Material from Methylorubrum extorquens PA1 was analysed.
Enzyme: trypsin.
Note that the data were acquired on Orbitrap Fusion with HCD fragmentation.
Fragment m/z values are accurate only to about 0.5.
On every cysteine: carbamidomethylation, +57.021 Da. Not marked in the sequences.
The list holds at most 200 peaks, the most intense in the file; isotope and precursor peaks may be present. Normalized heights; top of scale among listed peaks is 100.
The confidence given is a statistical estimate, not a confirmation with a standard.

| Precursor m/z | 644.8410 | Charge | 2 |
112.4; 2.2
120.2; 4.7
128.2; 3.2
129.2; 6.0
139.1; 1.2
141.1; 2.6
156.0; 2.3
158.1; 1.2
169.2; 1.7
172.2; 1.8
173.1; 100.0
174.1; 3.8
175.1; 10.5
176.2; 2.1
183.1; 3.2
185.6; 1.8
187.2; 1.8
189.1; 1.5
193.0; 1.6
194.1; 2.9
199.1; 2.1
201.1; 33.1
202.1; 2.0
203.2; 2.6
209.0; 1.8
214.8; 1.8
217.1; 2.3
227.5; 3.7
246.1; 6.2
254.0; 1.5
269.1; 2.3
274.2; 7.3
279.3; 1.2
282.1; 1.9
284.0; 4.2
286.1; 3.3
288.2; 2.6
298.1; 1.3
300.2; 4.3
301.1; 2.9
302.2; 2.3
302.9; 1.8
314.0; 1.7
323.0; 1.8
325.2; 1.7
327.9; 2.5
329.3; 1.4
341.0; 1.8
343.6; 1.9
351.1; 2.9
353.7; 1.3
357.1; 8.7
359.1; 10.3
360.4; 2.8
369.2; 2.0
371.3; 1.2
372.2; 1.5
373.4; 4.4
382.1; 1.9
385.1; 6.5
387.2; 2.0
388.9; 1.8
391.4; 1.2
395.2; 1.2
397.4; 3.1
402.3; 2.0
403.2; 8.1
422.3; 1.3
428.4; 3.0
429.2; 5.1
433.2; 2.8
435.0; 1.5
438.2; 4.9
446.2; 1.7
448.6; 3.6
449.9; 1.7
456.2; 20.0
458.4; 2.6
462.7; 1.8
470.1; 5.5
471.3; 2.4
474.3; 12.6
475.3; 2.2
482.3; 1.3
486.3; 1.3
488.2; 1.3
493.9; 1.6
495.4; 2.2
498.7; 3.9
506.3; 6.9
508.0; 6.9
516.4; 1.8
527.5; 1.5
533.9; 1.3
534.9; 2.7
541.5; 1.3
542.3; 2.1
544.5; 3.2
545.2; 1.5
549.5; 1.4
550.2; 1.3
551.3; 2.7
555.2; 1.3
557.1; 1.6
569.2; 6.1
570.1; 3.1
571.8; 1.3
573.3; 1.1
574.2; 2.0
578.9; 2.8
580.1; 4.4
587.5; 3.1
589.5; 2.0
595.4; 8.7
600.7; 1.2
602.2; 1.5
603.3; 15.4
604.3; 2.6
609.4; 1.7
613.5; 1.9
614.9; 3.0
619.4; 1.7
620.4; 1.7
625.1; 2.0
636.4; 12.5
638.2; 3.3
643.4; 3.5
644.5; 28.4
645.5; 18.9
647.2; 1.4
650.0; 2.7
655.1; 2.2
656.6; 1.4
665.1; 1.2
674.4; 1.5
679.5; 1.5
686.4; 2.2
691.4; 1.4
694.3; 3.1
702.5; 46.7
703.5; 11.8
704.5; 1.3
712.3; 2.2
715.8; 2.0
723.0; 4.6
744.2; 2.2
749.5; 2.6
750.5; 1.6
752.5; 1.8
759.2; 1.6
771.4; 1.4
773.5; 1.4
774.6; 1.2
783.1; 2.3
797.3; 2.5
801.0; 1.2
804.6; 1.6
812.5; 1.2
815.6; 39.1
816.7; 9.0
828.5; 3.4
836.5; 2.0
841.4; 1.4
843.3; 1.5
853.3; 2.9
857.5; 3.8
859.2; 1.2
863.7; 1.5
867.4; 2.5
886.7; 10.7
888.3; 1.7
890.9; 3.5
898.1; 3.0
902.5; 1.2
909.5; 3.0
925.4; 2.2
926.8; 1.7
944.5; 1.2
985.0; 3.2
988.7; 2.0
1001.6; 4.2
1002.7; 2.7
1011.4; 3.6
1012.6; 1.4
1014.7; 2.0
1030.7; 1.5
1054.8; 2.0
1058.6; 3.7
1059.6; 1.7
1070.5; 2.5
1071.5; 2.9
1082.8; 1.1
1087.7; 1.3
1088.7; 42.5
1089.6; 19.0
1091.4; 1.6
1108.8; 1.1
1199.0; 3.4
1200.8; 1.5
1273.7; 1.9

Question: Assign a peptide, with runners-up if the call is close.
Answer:
#1 TVSDAIVEDIAR (0.99)

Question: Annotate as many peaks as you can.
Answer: 175.1 (y1), 246.1 (y2), 359.1 (y3), 603.3 (y5), 702.5 (y6), 815.6 (y7), 886.7 (y8), 1001.6 (y9), 1088.7 (y10), 201.1 (b2), 288.2 (b3), 403.2 (b4), 686.4 (b7), 1070.5 (y10-H2O), 1071.5 (y10-NH3), 183.1 (b2-H2O), 385.1 (b4-H2O), 456.2 (b5-H2O), 569.2 (b6-H2O), 173.1 (a2), 474.3 (b5 or y4), 570.1 (b6-H2O isotope), 604.3 (y5 isotope), 703.5 (y6 isotope), 816.7 (y7 isotope), 1002.7 (y9 isotope), 1089.6 (y10 isotope)

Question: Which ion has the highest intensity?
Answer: At m/z 173.1: a2, corresponding to the first 2 residues (TV), charge 1+, minus CO.

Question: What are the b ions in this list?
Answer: b2, b3, b4 and b7.

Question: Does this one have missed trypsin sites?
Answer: Count: 0.